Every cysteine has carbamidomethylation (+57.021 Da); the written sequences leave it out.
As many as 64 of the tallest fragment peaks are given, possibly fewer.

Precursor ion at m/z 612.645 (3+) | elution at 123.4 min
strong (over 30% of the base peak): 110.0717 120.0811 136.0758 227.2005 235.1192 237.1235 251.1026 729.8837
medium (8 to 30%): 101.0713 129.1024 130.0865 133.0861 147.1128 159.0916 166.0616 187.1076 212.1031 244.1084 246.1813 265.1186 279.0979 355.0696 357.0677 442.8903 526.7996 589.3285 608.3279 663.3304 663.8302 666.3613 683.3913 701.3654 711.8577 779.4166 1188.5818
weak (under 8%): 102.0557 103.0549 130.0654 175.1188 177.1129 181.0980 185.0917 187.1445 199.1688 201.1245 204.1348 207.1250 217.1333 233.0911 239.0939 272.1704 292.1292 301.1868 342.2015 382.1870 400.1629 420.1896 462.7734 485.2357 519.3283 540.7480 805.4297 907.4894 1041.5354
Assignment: DYVGWYQQLPGTRPR (0.99)
Mods: none; Molecular formula: C84H122N24O23; Monoisotopic mass: 1834.9115 Da; Cleavages seen: 9 of 14; Observed mass: 1834.913 Da
What each peak is:
a2: 251.1026
immonium Y: 136.0758
y12 2+: 729.8837
immonium Q: 101.0713
b2: 279.0979
immonium W: 159.0916
y13 2+: 779.4166
y10 2+: 608.3279
y6: 683.3913
y11 2+: 701.3654
y6-NH3: 666.3613
y9 2+: 526.7996
y6 2+: 342.2015
y1: 175.1188
y8 2+: 462.7734
int. YQQ: 420.1896
y2: 272.1704

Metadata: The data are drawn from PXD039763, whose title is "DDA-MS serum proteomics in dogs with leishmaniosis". The sample was obtained from Canis lupus familiaris. The sample: material: serum; extract: SCX elution 100 mM NH4HCO3. Protease: trypsin. Recorded on Q Exactive.